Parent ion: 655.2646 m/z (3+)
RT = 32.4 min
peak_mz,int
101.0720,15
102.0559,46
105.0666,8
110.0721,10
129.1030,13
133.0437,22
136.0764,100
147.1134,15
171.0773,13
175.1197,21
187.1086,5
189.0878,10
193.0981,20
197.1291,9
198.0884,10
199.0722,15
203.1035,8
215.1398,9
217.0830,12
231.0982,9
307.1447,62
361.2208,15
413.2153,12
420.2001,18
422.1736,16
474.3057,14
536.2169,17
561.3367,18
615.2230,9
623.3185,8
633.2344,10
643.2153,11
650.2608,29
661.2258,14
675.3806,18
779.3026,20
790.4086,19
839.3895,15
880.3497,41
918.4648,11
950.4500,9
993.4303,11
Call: ESSC[+57.0215]GTGYELTENNDC[+57.0215]K (near certain, 99%)
Molecular formula: C76H118N22O35S2
Theoretical neutral mass: 1962.7571 Da
Precursor error: +7.5 ppm
Share of listed intensity explained: 64%
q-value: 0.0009
Protein's organism: Equus caballus
Identified fragments: 147.1134 [y1]; 307.1447 [y2]; 422.1736 [y3]; 536.2169 [y4]; 650.2608 [y5]; 779.3026 [y6]; 880.3497 [y7]; 993.4303 [y8]; 217.0830 [b2]; 129.1030 [y1-H2O]; 633.2344 [y5-NH3]; 199.0722 [b2-H2O]; 661.2258 [b7-H2O]; 102.0559 [a1]; 189.0878 [a2]; 197.1291 [int LT-H2O]; 203.1035 [int TE-CO]; 215.1398 [int LT]; 231.0982 [int TE]; 133.0437 [imm C(cam)]; 136.0764 [imm Y]

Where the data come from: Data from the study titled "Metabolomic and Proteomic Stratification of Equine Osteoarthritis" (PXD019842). The sample was sourced from Equus caballus. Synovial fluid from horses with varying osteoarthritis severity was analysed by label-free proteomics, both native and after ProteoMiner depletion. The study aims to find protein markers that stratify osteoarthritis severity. Protease used: trypsin. The mass spectrometer was Q Exactive.